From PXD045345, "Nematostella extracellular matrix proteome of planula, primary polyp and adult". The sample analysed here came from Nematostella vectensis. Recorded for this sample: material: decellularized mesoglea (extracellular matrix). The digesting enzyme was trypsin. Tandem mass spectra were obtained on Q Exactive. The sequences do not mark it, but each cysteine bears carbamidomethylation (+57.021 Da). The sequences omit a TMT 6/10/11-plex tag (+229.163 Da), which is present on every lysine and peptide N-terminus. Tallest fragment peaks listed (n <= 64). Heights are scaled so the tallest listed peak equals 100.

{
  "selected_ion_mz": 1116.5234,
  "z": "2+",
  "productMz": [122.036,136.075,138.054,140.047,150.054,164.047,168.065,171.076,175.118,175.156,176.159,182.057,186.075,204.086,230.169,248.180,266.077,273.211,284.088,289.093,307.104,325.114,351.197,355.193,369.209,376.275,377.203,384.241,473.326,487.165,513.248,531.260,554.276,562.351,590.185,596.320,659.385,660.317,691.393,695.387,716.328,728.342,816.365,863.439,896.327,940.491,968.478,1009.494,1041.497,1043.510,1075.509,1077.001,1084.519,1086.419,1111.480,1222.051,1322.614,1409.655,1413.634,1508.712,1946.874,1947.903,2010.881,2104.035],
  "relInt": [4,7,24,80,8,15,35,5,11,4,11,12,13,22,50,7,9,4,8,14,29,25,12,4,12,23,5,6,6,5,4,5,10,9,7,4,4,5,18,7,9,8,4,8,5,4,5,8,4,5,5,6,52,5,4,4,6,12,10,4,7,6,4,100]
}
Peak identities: 376.28 -> y1, 562.35 -> y2, 691.39 -> y3, 863.44 -> y5, 1322.61 -> y9, 1409.66 -> y10, 1508.71 -> y11, 377.20 -> b1, 384.24 -> b2-CH4SO, 660.32 -> b4-CH4SO, 1084.52 -> precursor-CH4SO++, 230.17 -> cleaved tag
Likeliest peptide: M[Oxidation]AM[Oxidation]EVSGECLGDEWK (90%)
PTMs: oxidation on M1 and oxidation on M3
Molecular formula: C88[13C]8H152N20[15N]2O32S3
Theoretical neutral mass: 2231.0314 Da
Precursor mass error: +0.4 ppm
Bond coverage: 8 of 14
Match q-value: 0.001
Protein match: 40S ribosomal protein S6 (NEMVEDRAFT_v1g245093, A7SGC3)
Residues: 32-46
Species: Nematostella vectensis
Precursor neutral mass: 2231.032 Da
Order not shown by the fragments: A2-E4, G7-L10, G11-D12